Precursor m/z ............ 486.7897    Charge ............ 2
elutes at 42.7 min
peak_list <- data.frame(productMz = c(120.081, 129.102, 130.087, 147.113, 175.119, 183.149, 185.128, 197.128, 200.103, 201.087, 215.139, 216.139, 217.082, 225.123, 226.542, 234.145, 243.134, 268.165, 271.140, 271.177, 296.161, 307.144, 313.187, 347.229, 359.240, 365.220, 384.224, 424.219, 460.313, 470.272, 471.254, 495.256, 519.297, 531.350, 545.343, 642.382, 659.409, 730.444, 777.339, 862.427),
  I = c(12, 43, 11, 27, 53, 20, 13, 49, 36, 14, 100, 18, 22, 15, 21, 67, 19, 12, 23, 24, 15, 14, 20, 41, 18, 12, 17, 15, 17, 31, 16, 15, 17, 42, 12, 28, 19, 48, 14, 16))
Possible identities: {"ELAQAIISK": 0.99}
Molecular formula: C43H77N11O14 | Theoretical neutral mass: 971.5651 Da | Precursor mass error: -0.3 ppm | Matched intensity: 62% | From protein: Methyl-accepting chemotaxis protein (Ferpe_0367, H9UAG4)
Peak assignments: 129.102 (y1-H2O); 130.087 (y1-NH3); 147.113 (y1); 185.128 (internal LA); 200.103 (internal AQ); 215.139 (a2); 225.123 (b2-H2O); 234.145 (y2); 243.134 (b2); 271.140 (internal AQA); 296.161 (b3-H2O); 313.187 (internal LAQ); 347.229 (y3); 384.224 (internal LAQA); 424.219 (b4-H2O); 460.313 (y4); 495.256 (b5-H2O); 531.350 (y5); 642.382 (y6-NH3); 659.409 (y6); 730.444 (y7)

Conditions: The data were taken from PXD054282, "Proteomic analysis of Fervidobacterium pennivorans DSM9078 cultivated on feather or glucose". Species of origin: Fervidobacterium pennivorans DSM 9078. Conditions of this sample: strain: DSM 9078; genome: CP003260. For digestion, trypsin was used. Which instrument? Orbitrap Exploris 480.